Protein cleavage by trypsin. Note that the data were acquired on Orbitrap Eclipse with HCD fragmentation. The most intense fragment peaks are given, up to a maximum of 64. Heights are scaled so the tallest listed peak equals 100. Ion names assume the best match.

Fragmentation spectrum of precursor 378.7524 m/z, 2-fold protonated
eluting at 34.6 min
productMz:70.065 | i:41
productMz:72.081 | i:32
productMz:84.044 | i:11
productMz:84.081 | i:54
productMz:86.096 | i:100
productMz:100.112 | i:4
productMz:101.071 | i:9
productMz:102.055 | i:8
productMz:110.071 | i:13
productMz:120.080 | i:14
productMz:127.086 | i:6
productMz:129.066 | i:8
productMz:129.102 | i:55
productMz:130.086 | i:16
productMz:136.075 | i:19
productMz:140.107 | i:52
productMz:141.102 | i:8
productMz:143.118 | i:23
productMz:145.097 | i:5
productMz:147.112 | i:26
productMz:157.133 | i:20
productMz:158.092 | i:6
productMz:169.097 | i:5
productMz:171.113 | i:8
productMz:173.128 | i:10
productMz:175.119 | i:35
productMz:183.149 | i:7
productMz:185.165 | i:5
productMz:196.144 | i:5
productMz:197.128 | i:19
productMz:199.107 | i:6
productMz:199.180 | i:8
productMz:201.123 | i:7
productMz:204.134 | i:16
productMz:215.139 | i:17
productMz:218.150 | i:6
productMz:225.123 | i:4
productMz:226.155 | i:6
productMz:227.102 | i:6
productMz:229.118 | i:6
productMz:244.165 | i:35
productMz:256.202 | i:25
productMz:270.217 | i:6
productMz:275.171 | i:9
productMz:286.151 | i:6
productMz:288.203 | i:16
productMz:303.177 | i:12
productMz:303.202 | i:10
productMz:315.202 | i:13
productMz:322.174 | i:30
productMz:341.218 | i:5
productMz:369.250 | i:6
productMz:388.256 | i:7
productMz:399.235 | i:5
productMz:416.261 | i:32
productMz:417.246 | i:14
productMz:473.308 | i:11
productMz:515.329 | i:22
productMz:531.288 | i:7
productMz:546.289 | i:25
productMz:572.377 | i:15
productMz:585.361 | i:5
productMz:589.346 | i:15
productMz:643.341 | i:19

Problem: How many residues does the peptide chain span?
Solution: 7 residues long.

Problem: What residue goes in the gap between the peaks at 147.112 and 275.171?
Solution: The gap equals 128.059 and corresponds to glutamine (Q), which has a residue mass of 128.059.

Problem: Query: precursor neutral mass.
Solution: Neutral mass: 755.490 Da; formula: (m/z − 1.00728) × 2.

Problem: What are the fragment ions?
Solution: 84.044 = immonium Q-NH3, 84.081 = immonium K-NH3, 86.096 = immonium L/I, 101.071 = immonium Q, 129.102 = y1-H2O, 130.086 = y1-NH3, 147.112 = y1, 157.133 = a2, 270.217 = a3, 275.171 = y2, 369.250 = b4, 388.256 = y3, 572.377 = y5

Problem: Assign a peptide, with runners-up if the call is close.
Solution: AIIALQK
Estimated probability: 0.90
Could also be: nothing close

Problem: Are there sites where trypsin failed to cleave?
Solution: No, none.

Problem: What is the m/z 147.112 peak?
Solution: m/z 147.112 is y1: the last residue (K), charge 1+.

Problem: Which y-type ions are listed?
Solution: y1, y2, y3 and y5.

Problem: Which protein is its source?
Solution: Ubiquitin-associated protein 1-like (UBAP1L, F5GYI3, Homo sapiens), residues 289 to 295.